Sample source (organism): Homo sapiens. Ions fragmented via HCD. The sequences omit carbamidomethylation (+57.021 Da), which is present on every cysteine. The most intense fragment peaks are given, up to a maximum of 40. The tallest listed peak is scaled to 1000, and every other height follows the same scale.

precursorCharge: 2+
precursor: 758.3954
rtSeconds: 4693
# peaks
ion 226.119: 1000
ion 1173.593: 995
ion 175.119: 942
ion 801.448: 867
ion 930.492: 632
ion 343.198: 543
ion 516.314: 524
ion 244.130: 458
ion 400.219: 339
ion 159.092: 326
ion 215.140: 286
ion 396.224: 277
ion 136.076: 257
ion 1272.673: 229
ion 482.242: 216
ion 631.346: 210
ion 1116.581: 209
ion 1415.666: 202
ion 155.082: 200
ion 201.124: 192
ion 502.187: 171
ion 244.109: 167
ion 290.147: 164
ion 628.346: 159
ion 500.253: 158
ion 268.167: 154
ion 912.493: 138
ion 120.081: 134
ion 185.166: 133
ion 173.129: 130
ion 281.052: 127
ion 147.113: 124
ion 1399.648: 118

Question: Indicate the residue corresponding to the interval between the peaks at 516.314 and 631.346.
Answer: The observed gap, 115.032, agrees with the residue mass of aspartate (D), 115.027.

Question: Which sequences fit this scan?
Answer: [+43.0058]-SIVGWEGLDILDR, probability 99%

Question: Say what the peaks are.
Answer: 159.092 [Imm-W], 175.119 [y1], 226.119 [b2-H2O], 244.109 [internal-GW], 244.130 [b2], 290.147 [y2], 343.198 [b3], 400.219 [b4], 516.314 [y4], 631.346 [y5], 801.448 [y7], 930.492 [y8], 1116.581 [y9], 1173.593 [y10]

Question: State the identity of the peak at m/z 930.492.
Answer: Peak at m/z 930.492, assigned y8: the last 8 residues (EGLDILDR), charge 1+.

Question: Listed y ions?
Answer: y1, y2, y4, y5, y7, y8, y9 and y10.

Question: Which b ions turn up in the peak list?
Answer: b2, b3 and b4.

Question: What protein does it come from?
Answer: Spermatogenesis-associated protein 13 (SPATA13, Q96N96), residues 440 to 452.